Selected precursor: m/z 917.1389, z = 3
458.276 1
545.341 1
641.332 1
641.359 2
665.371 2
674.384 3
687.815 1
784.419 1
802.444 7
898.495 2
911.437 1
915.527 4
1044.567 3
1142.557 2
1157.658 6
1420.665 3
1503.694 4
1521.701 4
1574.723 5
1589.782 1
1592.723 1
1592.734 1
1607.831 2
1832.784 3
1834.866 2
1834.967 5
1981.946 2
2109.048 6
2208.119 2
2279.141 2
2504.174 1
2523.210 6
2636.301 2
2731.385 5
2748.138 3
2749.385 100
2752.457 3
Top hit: LLDEAVKEEDYDTALEIQEEIKR (0.99)
Mods: none | Molecular formula: C119H193N29O45 | Matched intensity: 85% | Cleavages seen: 15 of 22 | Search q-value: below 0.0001 | Observed mass: 2748.395 Da
Fragment matches:
- 2749.39: precursor
- 802.44: y6
- 2109.05: y17
- 2523.21: y21
- 1157.66: y9
- 1574.72: b14-H2O
- 915.53: y7
- 1521.70: b13
- 1503.69: b13-H2O
- 1044.57: y8
- 674.38: y5
- 1420.67: b12
- 2279.14: y19
- 898.50: b8
- 1834.87: b16
- 641.36: b6
- 665.37: y11++
- 1607.83: y13
- 2636.30: y22
- 2208.12: y18
- 1142.56: b10
- 1592.73: b14
- 458.28: y7++
- 545.34: y4

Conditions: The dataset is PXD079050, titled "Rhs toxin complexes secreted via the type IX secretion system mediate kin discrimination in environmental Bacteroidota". The sample was prepared from Chryseobacterium nematophagum. Conditions of this sample: material: culture supernatant (secreted proteins); time: overnight culture; extract: TCA precipitation. Proteins were subjected to digestion with trypsin. Run on timsTOF HT.